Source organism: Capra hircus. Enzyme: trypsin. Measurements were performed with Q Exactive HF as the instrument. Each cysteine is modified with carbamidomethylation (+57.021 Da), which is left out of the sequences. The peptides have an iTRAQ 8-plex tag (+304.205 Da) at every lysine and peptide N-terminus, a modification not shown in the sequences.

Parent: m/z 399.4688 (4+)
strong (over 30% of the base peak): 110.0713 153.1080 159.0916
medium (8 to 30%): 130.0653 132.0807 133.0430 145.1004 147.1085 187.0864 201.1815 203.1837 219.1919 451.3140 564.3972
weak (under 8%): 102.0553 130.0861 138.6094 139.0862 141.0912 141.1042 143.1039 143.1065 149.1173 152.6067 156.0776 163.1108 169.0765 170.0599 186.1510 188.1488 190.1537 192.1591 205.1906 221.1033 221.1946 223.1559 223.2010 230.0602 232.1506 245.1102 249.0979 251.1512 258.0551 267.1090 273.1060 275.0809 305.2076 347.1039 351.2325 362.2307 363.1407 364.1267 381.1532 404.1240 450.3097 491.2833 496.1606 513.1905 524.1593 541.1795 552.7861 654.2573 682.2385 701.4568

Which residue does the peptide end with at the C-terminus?
Lysine (K)

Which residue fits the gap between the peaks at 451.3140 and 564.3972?
Gap of 113.0832 observed, consistent with residue mass 113.0841 for leucine or isoleucine (L/I).

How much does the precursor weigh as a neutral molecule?
It is 1593.846 Da, since (m/z − 1.00728) × 4 gives that value.

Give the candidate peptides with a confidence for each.
WCNEHLK
Match probability: 0.90

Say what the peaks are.
imm W at 159.09; imm H at 110.07; y1 at 451.31; y2 at 564.40; imm C(cam) at 133.04; y3(2+) at 351.23; intact tag at 305.21; y3 at 701.46; int CNEH at 541.18; imm E at 102.06; b1 at 491.28; y6(2+) at 552.79

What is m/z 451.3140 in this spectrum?
Assignment for m/z 451.3140: y1, i.e. the last residue (K), charge 1+.